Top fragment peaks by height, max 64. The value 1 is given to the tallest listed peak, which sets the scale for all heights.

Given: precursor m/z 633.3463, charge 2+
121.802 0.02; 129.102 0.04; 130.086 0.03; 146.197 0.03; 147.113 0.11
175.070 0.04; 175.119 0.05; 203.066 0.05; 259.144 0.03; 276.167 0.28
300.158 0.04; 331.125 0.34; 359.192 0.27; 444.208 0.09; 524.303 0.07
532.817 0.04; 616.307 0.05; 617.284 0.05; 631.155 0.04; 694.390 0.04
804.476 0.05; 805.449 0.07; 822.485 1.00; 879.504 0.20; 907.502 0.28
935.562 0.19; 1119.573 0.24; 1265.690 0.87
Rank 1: SDQLPRPLPDK
Match confidence: 99%
Modified residues: none
Molecular formula: C55H92N16O18
Error: +0.4 ppm
Share of listed intensity explained: 90%
Cleavages seen: 5 of 10
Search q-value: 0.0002
Precursor neutral mass: 1264.678 Da
Labelled peaks:
| m/z | ion |
|---|---|
| 129.10 | y1-H2O+ |
| 130.09 | y1-NH3+ |
| 147.11 | y1+ |
| 175.07 | a2+ |
| 203.07 | b2+ |
| 276.17 | y5-H2O++ |
| 331.13 | b3+ |
| 359.19 | y3+ |
| 444.21 | b4+ |
| 804.48 | y7-H2O+ |
| 805.45 | y7-NH3+ |
| 822.49 | y7+ |
| 879.50 | a8+ |
| 907.50 | b8+ |
| 935.56 | y8+ |
| 1119.57 | b10+ |
| 1265.69 | precursor+ |

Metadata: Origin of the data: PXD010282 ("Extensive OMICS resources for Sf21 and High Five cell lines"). The study's record names Spodoptera frugiperda and Trichoplusia ni. Recorded for this sample: strain: High Five; material: cells; extract: tryptic peptides, high pH reversed-phase prefractionated; method: MaxQuant Andromeda peak list, HCD FTMS. Cleaved with trypsin. Processing: isotope clusters collapsed and converted to charge 1; other peaks left as measured.